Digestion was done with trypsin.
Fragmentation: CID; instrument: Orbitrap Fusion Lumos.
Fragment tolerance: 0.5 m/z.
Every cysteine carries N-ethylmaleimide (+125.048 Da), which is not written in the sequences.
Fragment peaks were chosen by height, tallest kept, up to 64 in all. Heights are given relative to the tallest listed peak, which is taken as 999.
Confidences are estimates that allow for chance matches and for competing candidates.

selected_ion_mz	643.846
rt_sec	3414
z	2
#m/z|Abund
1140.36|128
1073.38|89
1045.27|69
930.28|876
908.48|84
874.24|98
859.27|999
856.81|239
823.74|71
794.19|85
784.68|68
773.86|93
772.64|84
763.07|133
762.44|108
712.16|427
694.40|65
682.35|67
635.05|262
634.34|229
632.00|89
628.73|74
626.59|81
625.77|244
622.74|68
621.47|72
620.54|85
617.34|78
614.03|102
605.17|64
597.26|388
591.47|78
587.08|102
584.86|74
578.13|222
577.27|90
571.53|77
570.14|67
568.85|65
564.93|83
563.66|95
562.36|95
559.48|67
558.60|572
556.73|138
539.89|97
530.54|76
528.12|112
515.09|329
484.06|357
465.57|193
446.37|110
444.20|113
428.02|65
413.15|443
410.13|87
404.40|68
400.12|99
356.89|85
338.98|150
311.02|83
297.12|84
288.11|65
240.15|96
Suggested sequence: GLSVAFDLATHR
Estimated probability: 0.99
Mods: none | Molecular formula: C57H91N17O17 | Cleavages seen: 8 of 11 | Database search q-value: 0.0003 | Species: Mus musculus | Neutral mass: 1285.677 Da | Order taken from the database: G1-L2, T10-R12
Matched peaks:
- y3, 413.15
- y4, 484.06
- y5, 597.26
- y6, 712.16
- y7, 859.27
- y8, 930.28
- y8(2+), 465.57
- y9(2+), 515.09
- y10(2+), 558.60
- b5, 428.02
- b9, 874.24
- y6-H2O, 694.40
- b3-H2O, 240.15
- b4-H2O, 338.98
- b5-H2O, 410.13
- a5, 400.12
- b4 or y6(2+), 356.89